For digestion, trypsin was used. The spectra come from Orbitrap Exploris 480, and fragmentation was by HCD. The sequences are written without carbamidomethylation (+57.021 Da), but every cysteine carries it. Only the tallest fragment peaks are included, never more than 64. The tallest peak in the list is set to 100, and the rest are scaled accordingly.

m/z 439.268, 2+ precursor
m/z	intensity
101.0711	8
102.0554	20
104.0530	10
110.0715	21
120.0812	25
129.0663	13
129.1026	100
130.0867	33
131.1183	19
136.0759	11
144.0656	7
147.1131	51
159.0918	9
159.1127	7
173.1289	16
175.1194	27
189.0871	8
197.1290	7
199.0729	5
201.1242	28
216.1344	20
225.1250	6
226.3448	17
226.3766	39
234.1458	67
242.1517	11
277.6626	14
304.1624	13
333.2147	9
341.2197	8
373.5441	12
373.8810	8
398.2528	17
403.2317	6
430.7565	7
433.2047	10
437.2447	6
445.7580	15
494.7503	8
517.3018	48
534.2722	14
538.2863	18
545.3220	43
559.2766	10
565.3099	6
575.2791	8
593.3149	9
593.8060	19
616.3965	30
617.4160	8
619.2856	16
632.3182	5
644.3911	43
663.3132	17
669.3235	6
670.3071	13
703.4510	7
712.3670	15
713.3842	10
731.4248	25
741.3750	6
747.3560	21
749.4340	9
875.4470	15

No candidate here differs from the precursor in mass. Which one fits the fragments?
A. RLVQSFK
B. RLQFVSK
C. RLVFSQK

Best fit: B

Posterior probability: 98%
Fragment ions: {"y1-H2O": 129.10, "y2": 234.15, "y1": 147.11, "b5": 644.39, "b4": 545.32, "y1-NH3": 130.09, "a5": 616.40, "imm(F)": 120.08, "b6": 731.42, "y2-H2O": 216.13, "b3": 398.25, "y3": 333.21, "imm(Q)": 101.07, "prec-NH3²⁺": 430.76}